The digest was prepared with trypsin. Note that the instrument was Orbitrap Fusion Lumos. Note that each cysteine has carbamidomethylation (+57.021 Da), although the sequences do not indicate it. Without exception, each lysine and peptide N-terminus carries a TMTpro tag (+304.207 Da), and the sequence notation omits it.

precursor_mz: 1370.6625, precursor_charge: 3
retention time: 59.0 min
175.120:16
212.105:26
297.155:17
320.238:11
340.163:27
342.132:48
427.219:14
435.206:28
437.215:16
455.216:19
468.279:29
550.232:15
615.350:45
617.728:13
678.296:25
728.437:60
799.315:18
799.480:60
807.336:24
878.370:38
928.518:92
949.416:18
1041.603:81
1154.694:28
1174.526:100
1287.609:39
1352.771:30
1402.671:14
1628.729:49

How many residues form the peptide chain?
Residue count: 33.

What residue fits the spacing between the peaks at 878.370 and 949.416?
That is a gap of 71.046, so it matches alanine (A) (residue mass 71.037).

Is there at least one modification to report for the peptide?
No modifications to list.

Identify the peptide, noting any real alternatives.
YFLAELLSEPNQTENDALEPEDLPQAAEQDEMR (prob. 99%)

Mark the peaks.
175.12 [y(1)], 212.11 [internal-PN], 340.16 [internal-PNQ], 342.13 [internal-PED], 427.22 [internal-LSEP], 435.21 [y(3)], 455.22 [internal-PEDL], 468.28 [b(1)], 550.23 [y(4)], 615.35 [b(2)], 678.30 [y(5)], 728.44 [b(3)], 799.48 [b(4)], 807.34 [y(6)], 878.37 [y(7)], 928.52 [b(5)], 949.42 [y(8)], 1041.60 [b(6)], 1154.69 [b(7)], 1174.53 [y(10)], 1287.61 [y(11)], 1352.77 [b(9)-H2O], 1628.73 [y(14)]

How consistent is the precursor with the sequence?
The theoretical m/z is 1370.6534, which gives an error of +6.6 ppm.

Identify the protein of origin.
Somatostatin (Sst, P60041), residues 51 to 83.